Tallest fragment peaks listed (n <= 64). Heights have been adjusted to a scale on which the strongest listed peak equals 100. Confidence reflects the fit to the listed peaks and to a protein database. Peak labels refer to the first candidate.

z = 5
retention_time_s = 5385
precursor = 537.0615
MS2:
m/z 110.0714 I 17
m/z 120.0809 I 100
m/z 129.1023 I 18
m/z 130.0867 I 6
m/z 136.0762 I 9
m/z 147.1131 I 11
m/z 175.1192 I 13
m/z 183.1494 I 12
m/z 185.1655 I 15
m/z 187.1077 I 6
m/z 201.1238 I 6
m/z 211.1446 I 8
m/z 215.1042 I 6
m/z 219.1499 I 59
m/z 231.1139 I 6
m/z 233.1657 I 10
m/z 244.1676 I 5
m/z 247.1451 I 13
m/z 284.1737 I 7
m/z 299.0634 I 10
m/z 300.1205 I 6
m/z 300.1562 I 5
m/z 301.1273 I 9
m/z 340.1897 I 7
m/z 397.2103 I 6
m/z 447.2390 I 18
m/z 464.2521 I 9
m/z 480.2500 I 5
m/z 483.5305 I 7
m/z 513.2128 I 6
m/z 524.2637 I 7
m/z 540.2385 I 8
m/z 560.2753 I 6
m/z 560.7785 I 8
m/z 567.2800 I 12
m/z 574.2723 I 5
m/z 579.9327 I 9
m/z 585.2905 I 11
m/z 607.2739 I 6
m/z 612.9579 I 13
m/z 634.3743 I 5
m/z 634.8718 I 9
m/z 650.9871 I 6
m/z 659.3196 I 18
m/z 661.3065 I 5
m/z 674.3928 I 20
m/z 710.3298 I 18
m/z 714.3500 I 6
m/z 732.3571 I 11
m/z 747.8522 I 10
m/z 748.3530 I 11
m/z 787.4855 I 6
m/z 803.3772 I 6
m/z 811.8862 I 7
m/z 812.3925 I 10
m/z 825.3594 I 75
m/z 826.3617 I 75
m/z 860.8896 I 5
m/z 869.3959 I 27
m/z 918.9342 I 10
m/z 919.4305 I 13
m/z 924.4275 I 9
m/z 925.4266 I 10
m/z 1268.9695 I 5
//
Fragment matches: 147.1131 y1 +K, 284.1737 y2 +H, 447.2390 y3 +Y, 659.3196 y5 +PD, 747.8522 y12++, 811.8862 y13++ +Q, 869.3959 y14++ +D, 579.9327 y14+++, 918.9342 y15++ +V, 612.9579 y15+++, 211.1446 b2 +PL, 340.1897 b3 +E, 397.2103 b4 +G, 585.2905 b6 +TS, 732.3571 b7 +F, 129.1023 y1-H2O, 130.0867 y1-NH3, 803.3772 y13-NH3++, 860.8896 y14-NH3++, 480.2500 b5-H2O, 567.2800 b6-H2O, 714.3500 b7-H2O, 183.1494 a2, 187.1077 internal-VD-CO, 215.1042 internal-VD, 300.1562 internal-LEG, 513.2128 internal-PDYH, 110.0714 H immonium, 120.0809 F immonium, 136.0762 Y immonium, 748.3530 y12++ isotope, 812.3925 y13++ isotope, 919.4305 y15++ isotope
Call: PLEGTSFIVDQANRPHC(cm)VPDYHK
Posterior probability: 0.99
Chemical formula: C118H177N33O37S | Precursor mass error: +0.3 ppm | Bond coverage: 13 of 22 | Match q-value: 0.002 | Measured neutral mass: 2680.271 Da | Residues whose order the peaks leave open: P1-L2, T5-S6, A12-V18, P19-D20

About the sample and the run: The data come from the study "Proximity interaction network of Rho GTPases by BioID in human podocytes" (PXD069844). The analysed material came from Homo sapiens. Conditions of this sample: material: immortalized podocytes, streptavidin pulldown; treatment: BioID bait Rac1; genotype: wild type. Cleavage enzyme: trypsin. What were the spectra measured on? Orbitrap Fusion.